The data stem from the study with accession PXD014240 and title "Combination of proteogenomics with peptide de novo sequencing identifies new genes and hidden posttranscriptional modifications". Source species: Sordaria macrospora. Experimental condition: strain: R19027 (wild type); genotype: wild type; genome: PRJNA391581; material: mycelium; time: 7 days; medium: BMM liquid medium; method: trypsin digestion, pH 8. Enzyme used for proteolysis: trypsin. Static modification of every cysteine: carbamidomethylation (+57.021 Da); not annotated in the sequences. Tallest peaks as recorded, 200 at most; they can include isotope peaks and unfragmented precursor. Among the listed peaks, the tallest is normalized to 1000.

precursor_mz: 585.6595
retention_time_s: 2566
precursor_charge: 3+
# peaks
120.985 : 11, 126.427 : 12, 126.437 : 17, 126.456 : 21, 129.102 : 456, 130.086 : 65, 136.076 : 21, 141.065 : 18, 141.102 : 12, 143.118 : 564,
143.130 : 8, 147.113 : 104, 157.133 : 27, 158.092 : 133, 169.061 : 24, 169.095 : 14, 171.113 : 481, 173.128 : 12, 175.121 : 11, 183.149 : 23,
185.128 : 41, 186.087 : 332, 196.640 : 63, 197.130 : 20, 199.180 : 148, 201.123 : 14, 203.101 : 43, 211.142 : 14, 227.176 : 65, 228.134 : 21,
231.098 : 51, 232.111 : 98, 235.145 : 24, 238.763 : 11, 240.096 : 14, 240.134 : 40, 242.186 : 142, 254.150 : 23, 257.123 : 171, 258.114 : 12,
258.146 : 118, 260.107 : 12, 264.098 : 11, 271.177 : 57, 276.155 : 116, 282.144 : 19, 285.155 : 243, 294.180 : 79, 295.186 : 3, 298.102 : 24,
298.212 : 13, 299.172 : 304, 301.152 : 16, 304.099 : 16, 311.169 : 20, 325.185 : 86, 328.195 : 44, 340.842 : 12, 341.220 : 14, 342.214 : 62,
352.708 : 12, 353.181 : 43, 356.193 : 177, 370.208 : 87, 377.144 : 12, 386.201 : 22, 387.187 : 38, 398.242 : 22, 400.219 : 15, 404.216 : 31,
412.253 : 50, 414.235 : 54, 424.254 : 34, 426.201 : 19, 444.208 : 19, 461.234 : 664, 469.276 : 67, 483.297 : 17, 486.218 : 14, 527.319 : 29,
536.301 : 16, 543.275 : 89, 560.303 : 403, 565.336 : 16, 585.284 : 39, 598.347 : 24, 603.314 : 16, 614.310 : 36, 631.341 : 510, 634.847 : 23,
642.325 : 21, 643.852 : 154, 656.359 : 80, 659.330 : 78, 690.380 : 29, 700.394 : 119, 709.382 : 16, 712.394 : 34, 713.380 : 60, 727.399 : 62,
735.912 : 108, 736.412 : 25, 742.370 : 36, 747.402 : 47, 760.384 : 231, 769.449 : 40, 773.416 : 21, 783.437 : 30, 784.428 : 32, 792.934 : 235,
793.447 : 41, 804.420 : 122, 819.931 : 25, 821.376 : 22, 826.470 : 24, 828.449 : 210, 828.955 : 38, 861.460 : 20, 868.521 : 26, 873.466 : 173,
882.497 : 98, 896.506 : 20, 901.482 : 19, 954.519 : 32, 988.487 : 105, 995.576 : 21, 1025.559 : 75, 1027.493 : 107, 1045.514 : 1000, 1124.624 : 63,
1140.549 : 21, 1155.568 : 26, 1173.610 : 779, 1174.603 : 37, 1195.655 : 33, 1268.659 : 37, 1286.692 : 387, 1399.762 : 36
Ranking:
- VANAILKGDLEAVGQEK - 99%
Modifications: none
Formula: C76H131N21O26
Calculated monoisotopic mass: 1753.9574 Da
Precursor mass error: -0.4 ppm
Backbone bonds with an ion: 16 of 16
Organism: Sordaria macrospora
Fragment assignments: 1045.51: y10, 1173.61: y11, 461.23: y4, 143.12: a2, 631.34: y6, 171.11: b2, 129.10: y1-H2O, 560.30: y5, 1286.69: y12, 186.09: int AN, 299.17: int NAI, 285.16: b3, 792.93: y15(2+), 760.38: y7, 828.45: y16(2+), 356.19: b4, 873.47: y8, 257.12: int ANA, 643.85: y12(2+), 199.18: int IL-CO, 242.19: int LK, 158.09: int AN-CO, 700.39: y13(2+), 258.15: y2-H2O, 276.16: y2, 735.91: y14(2+), 988.49: y9, 147.11: y1, 882.50: b9, 543.28: y5-NH3, 370.21: int ANAI, 469.28: b5, 130.09: y1-NH3, 227.18: int IL, 1124.62: b11, 727.40: y14-NH3(2+), 414.24: int LKGD, 412.25: int NAIL, 328.20: a4, 185.13: int AI, 387.19: y3-NH3, 828.96: y16(2+) 13C, 614.31: y6-NH3, 742.37: y7-H2O, 1195.66: b12, 404.22: y3, 157.13: int AI-CO, 819.93: y16-NH3(2+), 736.41: y14(2+) 13C, 634.85: y12-H2O(2+), 386.20: y3-H2O, 228.13: int AVG, 444.21: y4-NH3, 565.34: b6-NH3, 301.15: int KGD, 298.21: int AIL